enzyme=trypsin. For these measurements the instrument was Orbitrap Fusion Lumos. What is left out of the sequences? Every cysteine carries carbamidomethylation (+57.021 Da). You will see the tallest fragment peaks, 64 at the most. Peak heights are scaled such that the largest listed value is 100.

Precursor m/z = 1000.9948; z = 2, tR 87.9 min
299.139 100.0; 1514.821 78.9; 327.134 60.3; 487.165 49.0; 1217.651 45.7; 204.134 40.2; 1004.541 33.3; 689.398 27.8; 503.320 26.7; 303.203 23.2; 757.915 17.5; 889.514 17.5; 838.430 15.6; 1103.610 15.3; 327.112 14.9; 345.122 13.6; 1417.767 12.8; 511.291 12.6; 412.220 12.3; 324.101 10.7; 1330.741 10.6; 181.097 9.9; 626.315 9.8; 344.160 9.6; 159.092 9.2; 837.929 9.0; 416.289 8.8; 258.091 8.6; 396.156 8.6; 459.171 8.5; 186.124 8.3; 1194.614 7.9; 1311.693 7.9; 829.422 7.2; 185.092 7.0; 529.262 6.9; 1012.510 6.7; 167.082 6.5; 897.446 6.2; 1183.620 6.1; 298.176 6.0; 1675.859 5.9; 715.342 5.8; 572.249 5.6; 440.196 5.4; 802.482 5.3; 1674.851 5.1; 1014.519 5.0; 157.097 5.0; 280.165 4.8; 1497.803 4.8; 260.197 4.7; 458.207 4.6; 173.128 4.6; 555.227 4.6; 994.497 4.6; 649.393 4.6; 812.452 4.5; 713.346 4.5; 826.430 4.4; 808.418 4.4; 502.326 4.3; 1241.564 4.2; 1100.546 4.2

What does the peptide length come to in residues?
The peptide has 17 residues.

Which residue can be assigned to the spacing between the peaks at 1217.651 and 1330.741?
Difference 113.090, in line with leucine or isoleucine (L/I) (residue mass 113.084).

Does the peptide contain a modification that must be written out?
No modifications to list.

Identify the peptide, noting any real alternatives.
YYCPSINVDSLWSLVGK (99%)

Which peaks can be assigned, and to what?
157.097 = int. VG, 159.092 = Imm-W, 167.082 = int. PS-H2O, 185.092 = int. PS, 186.124 = y2-H2O, 204.134 = y2, 258.091 = int. CP, 280.165 = int. PSI-H2O, 298.176 = int. PSI, 299.139 = a2, 303.203 = y3, 324.101 = int. YC, 327.112 = int. CPS-H2O, 327.134 = b2, 345.122 = int. CPS, 412.220 = int. PSIN, 416.289 = y4, 458.207 = int. CPSI, 459.171 = a3, 487.165 = b3, 503.320 = y5, 511.291 = int. PSINV, 626.315 = int. PSINVD, 689.398 = y6, 757.915 = y14^2, 802.482 = y7, 829.422 = y15-NH3^2, 837.929 = y15^2, 838.430 = y15^2 isotope, 889.514 = y8, 1004.541 = y9, 1103.610 = y10, 1217.651 = y11, 1330.741 = y12, 1417.767 = y13, 1497.803 = y14-NH3, 1514.821 = y14, 1674.851 = y15, 1675.859 = y15 isotope

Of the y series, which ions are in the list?
y2, y3, y4, y5, y6, y7, y8, y9, y10, y11, y12, y13, y14 and y15.

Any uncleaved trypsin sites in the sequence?
No, none.

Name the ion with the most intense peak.
m/z 299.139 is due to a2, that is, the first 2 residues (YY), charge 1+, minus CO.